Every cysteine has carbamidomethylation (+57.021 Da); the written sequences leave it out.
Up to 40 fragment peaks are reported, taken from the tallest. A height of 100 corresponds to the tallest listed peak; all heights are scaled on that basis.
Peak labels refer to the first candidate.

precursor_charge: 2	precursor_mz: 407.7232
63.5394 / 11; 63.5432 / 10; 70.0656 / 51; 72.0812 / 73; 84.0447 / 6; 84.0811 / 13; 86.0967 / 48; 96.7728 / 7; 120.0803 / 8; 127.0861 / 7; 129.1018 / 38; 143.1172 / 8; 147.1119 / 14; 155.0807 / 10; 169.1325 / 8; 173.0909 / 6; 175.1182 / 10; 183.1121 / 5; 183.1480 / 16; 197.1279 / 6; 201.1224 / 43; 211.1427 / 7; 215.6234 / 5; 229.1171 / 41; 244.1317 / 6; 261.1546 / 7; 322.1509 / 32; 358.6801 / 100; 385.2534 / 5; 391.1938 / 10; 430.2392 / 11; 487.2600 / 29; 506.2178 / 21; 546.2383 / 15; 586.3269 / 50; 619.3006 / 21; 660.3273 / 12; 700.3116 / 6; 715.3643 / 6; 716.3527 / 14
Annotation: 70.0656 imm. P; 72.0812 imm. V; 84.0447 imm. E-H2O; 127.0861 int GP-CO; 155.0807 int GP; 175.1182 y1; 201.1224 a2; 215.6234 y4^2; 229.1171 b2; 244.1317 y5^2; 430.2392 y4; 487.2600 y5; 586.3269 y6; 715.3643 y7
Shortlist:
1. VEVGPGTR [almost certain, 99%]
Modified residues: none
Chemical formula: C34H59N11O12
Bonds covered: 5 of 7

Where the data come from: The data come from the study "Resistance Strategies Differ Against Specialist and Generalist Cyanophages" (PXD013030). The sample: organism: Synechococcus; treatment: cyanophage infection. enzyme=trypsin. Spectra were acquired by HCD fragmentation; the instrument was Q Exactive.